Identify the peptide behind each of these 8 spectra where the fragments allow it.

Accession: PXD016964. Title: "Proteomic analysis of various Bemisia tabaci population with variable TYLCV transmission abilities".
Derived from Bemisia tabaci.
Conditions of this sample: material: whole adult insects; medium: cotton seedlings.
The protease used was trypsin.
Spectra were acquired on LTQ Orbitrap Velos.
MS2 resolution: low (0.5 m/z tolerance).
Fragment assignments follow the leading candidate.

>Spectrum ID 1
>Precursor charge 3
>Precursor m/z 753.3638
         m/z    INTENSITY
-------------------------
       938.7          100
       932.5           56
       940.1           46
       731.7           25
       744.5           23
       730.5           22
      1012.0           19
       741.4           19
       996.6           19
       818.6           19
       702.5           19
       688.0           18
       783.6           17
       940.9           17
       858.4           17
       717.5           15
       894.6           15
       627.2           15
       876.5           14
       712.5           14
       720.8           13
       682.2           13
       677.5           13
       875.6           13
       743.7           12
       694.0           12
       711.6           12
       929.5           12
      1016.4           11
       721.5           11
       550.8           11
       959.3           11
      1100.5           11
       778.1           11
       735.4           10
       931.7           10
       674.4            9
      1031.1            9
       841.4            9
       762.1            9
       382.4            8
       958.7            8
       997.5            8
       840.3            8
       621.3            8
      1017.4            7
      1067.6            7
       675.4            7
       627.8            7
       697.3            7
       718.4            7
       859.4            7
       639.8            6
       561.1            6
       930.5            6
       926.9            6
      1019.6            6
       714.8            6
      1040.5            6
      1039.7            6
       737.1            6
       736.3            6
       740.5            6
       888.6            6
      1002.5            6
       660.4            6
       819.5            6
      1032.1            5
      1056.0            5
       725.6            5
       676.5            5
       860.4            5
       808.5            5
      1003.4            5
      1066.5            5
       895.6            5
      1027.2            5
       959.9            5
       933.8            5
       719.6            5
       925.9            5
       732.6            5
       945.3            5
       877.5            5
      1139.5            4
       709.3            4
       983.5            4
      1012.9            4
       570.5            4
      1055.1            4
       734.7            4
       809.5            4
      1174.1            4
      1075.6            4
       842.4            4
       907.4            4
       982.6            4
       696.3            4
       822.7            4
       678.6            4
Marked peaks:
674.4: y_6
888.6: y_8
1100.5: y_10
550.8: y_10^2
938.7: y_18^2
1012.0: y_19^2
983.5: b_9
858.4: a_8
783.6: y_15^2 or b_15-H2O^2
ID: M[Oxidation]SFPVNHGPSSPDTILEDAVK at M+1 - 95%
Neutral mass: 2257.070 Da (M+1 peak)

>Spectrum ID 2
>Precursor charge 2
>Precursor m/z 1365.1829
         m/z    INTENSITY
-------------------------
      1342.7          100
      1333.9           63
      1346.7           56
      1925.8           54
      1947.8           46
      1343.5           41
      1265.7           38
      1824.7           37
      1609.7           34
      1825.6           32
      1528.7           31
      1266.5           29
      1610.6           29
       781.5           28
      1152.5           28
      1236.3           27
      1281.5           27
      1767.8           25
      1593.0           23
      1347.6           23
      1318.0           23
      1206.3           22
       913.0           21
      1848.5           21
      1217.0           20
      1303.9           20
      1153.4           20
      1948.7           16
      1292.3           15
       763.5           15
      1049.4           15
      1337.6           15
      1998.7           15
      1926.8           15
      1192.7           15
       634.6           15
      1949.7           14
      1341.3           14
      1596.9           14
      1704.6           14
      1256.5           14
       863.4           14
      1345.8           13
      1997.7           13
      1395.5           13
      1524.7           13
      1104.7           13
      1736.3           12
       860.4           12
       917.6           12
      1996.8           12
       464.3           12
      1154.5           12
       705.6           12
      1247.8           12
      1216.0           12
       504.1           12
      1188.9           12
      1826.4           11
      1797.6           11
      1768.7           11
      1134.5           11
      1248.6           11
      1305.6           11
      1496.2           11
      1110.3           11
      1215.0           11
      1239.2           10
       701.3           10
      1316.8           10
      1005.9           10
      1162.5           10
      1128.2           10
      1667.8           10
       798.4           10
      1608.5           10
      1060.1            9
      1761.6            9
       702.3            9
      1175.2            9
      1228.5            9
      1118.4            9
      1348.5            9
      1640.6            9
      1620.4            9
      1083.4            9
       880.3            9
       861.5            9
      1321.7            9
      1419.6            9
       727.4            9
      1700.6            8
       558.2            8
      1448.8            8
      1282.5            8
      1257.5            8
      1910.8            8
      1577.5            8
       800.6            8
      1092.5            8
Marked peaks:
880.3: y_8
1152.5: y_11
1281.5: y_12
1609.7: y_15
1767.8: y_17
1824.7: y_18
913.0: y_18^2
1925.8: y_19
1996.8: y_20
1215.0: y_24^2
1265.7: y_25^2
1947.8: b_20
1134.5: y_11-H2O
1419.6: a_15
1153.4: y_11+i
1282.5: y_12+i
1610.6: y_15+i
1768.7: y_17+i
1825.6: y_18+i
1926.8: y_19+i
1948.7: b_20+i
1997.7: y_20+i
ID: TPTGVEFATGGTSQIESGKVFGTIESK at M+1 - 70%; or TPTGVEFATGGTSQ[Deamidated]IESGKVFGTIESK - 5%
A deamidated peptide is hard to tell from a heavier isotope of the unmodified one.
Neutral mass: 2728.351 Da (M+1 peak)

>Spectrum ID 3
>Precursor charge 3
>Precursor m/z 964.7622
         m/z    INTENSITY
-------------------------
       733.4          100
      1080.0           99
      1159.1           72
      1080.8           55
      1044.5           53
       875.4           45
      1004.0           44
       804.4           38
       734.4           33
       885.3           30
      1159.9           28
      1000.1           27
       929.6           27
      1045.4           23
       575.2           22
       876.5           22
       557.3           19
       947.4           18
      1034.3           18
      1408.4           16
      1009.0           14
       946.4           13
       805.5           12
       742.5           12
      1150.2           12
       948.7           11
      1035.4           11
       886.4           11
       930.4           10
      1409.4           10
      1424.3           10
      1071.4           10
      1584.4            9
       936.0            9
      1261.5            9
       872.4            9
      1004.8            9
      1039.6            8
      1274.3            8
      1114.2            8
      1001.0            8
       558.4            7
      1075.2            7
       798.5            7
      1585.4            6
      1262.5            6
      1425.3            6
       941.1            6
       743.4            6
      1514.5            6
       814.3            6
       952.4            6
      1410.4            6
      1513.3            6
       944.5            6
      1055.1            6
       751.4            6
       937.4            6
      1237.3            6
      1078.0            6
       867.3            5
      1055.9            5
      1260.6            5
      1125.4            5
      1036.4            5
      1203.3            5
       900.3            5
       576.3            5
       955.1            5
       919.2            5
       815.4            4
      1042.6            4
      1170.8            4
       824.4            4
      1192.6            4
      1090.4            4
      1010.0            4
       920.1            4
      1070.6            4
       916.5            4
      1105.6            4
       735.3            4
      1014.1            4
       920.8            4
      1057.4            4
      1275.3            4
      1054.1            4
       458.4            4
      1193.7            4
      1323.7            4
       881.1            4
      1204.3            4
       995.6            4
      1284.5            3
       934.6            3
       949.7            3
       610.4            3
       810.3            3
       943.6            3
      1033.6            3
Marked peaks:
733.4: y_7
804.4: y_8
875.4: y_9
946.4: y_10
1033.6: y_11
742.5: y_15^2
929.6: y_18^2
1004.0: y_19^2
1039.6: y_20^2
1159.1: y_23^2
575.2: b_6
814.3: b_9
885.3: b_10
1034.3: b_11
1408.4: b_14
1009.0: b_20^2
1044.5: b_21^2
1080.0: b_22^2
1150.2: y_23-H2O^2
867.3: b_10-H2O
872.4: y_17-NH3^2 or y_17-H2O^2
1071.4: b_22-H2O^2 or b_22-NH3^2
576.3: b_6+i
734.4: y_7+i
805.5: y_8+i
876.5: y_9+i
886.4: b_10+i
1035.4: b_11+i
1409.4: b_14+i
ID: SYPAGVPAAAC[Methylthio]PNYPFC[Methylthio]GSAAAPAGYVAR at M+1 - 40%
Neutral mass: 2891.265 Da (M+1 peak)

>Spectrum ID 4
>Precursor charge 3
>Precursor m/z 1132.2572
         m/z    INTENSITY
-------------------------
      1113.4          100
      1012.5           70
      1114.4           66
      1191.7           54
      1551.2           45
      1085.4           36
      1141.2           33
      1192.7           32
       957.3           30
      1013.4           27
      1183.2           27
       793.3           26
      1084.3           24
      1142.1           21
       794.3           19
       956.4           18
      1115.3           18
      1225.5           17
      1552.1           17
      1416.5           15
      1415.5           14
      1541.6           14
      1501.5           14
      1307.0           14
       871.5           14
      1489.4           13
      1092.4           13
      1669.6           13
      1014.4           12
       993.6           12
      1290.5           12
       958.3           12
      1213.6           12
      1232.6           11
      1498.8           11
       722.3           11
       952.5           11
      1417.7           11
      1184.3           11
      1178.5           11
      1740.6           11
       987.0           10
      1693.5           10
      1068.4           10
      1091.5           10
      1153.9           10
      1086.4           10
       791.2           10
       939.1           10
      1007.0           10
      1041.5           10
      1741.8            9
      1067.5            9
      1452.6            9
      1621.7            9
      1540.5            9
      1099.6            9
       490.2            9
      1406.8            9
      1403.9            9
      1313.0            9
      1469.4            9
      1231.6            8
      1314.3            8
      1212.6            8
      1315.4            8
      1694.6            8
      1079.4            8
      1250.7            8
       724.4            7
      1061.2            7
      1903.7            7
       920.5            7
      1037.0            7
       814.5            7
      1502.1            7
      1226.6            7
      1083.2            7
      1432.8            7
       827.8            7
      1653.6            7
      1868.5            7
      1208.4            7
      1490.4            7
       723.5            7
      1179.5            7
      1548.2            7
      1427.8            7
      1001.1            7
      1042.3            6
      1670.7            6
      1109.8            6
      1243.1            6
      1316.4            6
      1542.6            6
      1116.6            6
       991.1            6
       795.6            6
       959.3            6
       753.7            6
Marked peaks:
814.5: y_7
1012.5: y_9
1113.4: y_10
1212.6: y_11
1041.5: y_19^2
1085.4: y_20^2
1225.5: b_12
1427.8: b_14
871.5: b_18^2
1091.5: b_21^2
1141.2: b_22^2
1191.7: b_23^2
1290.5: b_25^2
1501.5: b_29^2
1551.2: b_30^2
1013.4: y_9+i
1114.4: y_10+i
1226.6: b_12+i
ID: VTVVPSPAPTYISN[Deamidated]TAAAYNYVTPTPQPVVFK at M+1 - 65%; or VTVVPSPAPTYISNTAAAYN[Deamidated]YVTPTPQPVVFK at M+1 - 15%
Neutral mass: 3393.750 Da (M+1 peak)

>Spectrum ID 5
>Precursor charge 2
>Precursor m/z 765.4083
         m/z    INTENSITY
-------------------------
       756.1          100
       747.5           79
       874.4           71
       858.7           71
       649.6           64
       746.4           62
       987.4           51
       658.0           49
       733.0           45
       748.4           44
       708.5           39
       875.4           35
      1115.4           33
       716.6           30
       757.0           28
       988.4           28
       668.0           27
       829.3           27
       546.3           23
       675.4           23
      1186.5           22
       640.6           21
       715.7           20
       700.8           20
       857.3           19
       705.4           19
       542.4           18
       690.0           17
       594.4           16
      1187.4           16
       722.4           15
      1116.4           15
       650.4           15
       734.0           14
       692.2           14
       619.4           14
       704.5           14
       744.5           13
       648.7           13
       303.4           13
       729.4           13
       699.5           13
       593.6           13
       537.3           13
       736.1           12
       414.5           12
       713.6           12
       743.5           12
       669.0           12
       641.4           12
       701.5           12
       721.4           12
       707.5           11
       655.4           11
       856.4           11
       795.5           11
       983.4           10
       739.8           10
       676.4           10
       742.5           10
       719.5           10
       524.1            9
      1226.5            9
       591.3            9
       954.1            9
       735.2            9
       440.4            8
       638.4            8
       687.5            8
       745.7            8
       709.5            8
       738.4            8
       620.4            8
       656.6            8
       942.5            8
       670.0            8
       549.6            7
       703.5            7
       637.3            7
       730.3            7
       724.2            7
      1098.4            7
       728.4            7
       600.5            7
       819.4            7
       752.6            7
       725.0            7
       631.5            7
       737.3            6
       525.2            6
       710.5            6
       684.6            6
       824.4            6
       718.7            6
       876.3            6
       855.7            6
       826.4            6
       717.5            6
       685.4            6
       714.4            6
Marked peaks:
546.3: y_4
675.4: y_5
746.4: y_6
874.4: y_7
987.4: y_8
1115.4: y_9
1186.5: y_10
658.0: y_11^2
708.5: y_12^2
542.4: b_5
655.4: b_6
983.4: b_9
1226.5: b_11
728.4: y_6-H2O
856.4: y_7-H2O
857.3: y_7-NH3
524.1: b_5-H2O
637.3: b_6-H2O
638.4: b_6-NH3
826.4: a_8
756.1: prec-H2O^2
676.4: y_5+i
875.4: y_7+i
988.4: y_8+i
1116.4: y_9+i
1187.4: y_10+i
ID: ITQAQIQAENEKR at M+1 - 99%
Neutral mass: 1528.802 Da (M+1 peak)

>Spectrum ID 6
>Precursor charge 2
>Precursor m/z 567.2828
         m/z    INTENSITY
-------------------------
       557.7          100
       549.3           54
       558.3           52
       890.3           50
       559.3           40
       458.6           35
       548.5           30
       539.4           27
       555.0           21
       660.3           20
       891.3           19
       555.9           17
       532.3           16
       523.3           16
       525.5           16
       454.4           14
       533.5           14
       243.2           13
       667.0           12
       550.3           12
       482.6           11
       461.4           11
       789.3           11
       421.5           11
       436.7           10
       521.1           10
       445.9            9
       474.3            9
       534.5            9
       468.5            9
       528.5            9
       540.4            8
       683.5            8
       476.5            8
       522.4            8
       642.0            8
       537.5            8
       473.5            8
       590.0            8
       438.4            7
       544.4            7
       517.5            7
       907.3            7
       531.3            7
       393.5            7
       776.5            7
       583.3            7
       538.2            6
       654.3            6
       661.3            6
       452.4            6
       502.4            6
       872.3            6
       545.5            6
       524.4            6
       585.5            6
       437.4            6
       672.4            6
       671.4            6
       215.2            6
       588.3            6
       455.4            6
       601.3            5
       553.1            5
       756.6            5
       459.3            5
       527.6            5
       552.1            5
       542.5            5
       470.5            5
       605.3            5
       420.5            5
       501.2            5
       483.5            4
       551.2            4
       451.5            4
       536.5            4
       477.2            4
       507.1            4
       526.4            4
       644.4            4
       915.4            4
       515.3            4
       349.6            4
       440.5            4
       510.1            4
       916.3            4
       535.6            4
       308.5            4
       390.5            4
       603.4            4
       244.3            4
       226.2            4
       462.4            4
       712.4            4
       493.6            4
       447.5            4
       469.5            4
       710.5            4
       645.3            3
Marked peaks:
461.4: y_4
532.3: y_5
603.4: y_6
660.3: y_7
789.3: y_8
890.3: y_9
445.9: y_9^2
601.3: b_6
672.4: b_7
583.3: b_6-H2O
654.3: b_7-H2O
215.2: a_2
243.2: b_2 or y_2-H2O
557.7: prec-H2O^2
462.4: y_4+i
661.3: y_7+i
891.3: y_9+i
ID: LETEGAAAENK at M+1 - 99%
Neutral mass: 1132.551 Da (M+1 peak)

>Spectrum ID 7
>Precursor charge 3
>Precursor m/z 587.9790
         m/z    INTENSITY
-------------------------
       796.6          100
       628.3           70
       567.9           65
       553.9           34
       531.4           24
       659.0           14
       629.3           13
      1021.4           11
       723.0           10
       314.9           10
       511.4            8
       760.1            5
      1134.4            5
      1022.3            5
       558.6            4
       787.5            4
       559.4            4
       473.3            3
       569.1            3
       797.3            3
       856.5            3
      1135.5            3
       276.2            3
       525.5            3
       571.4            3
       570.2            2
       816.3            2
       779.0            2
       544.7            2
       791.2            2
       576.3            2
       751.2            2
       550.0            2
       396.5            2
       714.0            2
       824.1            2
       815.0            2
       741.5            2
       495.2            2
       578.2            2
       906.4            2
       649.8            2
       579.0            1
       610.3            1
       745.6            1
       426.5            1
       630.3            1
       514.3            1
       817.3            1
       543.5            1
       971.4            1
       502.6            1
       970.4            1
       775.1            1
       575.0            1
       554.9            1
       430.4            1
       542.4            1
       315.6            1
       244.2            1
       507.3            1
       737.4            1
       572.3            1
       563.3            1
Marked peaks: none
ID: unidentified
Neutral mass: 1760.915 Da

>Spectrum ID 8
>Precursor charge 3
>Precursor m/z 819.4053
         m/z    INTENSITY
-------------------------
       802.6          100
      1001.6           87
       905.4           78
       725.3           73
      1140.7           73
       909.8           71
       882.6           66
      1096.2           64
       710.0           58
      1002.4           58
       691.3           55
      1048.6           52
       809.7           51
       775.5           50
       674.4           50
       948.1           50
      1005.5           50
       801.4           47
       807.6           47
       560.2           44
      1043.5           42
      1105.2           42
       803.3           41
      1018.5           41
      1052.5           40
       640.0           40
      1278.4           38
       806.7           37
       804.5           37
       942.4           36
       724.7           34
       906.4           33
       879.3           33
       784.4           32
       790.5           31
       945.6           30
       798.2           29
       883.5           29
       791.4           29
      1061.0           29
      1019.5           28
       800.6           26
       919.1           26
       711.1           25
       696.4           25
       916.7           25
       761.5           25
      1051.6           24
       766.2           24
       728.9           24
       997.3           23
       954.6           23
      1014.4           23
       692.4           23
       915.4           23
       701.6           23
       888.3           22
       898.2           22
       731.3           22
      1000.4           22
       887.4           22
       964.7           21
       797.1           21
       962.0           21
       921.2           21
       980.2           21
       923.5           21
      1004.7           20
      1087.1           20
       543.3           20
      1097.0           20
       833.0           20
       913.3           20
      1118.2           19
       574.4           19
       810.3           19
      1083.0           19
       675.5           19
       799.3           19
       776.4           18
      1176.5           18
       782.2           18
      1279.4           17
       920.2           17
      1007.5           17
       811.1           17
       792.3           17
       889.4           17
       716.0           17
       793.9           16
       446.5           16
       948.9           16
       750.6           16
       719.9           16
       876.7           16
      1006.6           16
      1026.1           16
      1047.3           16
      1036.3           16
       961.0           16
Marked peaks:
560.2: y_5
691.3: y_6
790.5: y_7
905.4: y_8
1018.5: y_9
1176.5: y_11
724.7: y_14^2
766.2: b_6
879.3: b_7
1278.4: b_11
640.0: b_11^2
775.5: b_14^2
833.0: b_15^2
882.6: b_16^2
948.1: b_17^2
1048.6: b_19^2
1105.2: b_20^2
1140.7: b_21^2
887.4: y_8-H2O
692.4: y_6+i
906.4: y_8+i
1019.5: y_9+i
1279.4: b_11+i
ID: TYPQEM[Oxidation]IQTGISAIDVMNSIAR at M+2 - 98%
Neutral mass: 2455.194 Da (M+2 peak)